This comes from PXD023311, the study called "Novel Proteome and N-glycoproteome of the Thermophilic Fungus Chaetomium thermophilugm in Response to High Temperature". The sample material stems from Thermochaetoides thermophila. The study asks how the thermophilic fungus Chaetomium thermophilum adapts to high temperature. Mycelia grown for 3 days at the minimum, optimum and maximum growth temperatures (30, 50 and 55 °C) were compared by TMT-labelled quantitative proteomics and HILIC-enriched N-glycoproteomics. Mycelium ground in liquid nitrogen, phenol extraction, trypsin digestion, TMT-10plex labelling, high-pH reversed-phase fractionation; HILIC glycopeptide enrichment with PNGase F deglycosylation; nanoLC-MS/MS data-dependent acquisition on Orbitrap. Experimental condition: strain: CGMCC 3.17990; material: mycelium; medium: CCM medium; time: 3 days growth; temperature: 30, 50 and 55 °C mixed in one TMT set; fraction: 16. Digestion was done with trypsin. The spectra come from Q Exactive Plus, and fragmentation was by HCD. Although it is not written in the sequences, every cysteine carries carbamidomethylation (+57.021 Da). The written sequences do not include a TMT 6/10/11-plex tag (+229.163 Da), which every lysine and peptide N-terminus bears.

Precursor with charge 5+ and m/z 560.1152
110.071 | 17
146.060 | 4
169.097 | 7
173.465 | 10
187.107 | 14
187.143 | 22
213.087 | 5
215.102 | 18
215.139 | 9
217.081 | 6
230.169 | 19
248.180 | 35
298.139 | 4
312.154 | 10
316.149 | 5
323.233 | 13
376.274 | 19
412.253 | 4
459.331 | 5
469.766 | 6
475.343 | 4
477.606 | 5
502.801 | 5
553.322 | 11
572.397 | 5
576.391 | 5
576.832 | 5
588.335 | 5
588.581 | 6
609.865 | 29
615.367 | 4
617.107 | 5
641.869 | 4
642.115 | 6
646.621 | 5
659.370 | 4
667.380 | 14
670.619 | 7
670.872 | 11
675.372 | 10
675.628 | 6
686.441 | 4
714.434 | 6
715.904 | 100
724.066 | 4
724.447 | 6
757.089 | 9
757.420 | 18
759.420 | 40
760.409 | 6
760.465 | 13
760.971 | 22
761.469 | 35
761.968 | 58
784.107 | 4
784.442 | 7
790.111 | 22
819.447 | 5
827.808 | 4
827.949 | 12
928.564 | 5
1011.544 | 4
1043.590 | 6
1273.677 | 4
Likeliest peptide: VDTIVVSAQHSPDITTEELRK, strong
Modifications: only the fixed ones
Molecular formula: C116[13C]8H208N30[15N]2O40
Calculated mass: 2795.5435 Da
Share of listed intensity explained: 37%
Backbone bonds with an ion: 9 of 20
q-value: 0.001
Species: Chaetomium thermophilum
Assigned peaks: 376.274 -> y1, 323.233 -> y3++, 502.801 -> y6++, 553.322 -> y7++, 609.865 -> y8++, 667.380 -> y9++, 715.904 -> y10++, 477.606 -> y10+++, 759.420 -> y11++, 827.949 -> y12++, 1011.544 -> y16-H2O++, 110.071 -> immonium H, 230.169 -> whole tag